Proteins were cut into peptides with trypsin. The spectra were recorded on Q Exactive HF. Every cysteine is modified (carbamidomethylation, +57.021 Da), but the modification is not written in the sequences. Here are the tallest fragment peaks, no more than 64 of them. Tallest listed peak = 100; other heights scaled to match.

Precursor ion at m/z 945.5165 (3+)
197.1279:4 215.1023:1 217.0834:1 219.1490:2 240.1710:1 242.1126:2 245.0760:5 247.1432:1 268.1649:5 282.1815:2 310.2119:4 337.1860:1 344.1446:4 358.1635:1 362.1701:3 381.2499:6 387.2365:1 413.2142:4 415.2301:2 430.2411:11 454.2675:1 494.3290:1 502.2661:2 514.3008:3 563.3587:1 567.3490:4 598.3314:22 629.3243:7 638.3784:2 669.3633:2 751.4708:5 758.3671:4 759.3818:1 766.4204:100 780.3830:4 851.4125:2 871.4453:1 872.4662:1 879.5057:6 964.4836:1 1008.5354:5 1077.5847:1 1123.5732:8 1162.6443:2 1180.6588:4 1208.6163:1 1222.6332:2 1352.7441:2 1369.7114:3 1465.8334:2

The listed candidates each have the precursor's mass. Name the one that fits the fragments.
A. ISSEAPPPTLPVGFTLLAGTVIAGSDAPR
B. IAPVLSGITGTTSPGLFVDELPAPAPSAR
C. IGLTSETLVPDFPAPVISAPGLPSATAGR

IAPVLSGITGTTSPGLFVDELPAPAPSAR, choice B. The b and y ion matches total 0 for A, 14 for B and 1 for C.

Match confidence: very high, 99%
Assigned peaks:
internal PV: 197.13
internal VD: 215.10
internal DE-CO: 217.08
internal FV-CO: 219.15
internal SPG: 242.11
internal DE: 245.08
internal FV: 247.14
internal APV: 268.16
b3: 282.18
internal PVL: 310.21
internal PAPA: 337.19
internal VDE: 344.14
internal DEL: 358.16
internal FVD: 362.17
b4: 381.25
y4-NH3: 413.21
y4: 430.24
internal PVLSG: 454.27
b5: 494.33
internal PGLFV: 514.30
b6-H2O: 563.36
internal PVLSGI: 567.35
y6: 598.33
y7: 669.36
b8: 751.47
y8: 766.42
y9: 879.51
y11: 1123.57
b13-H2O: 1180.66
y12: 1222.63
b15: 1352.74
y13: 1369.71
b16: 1465.83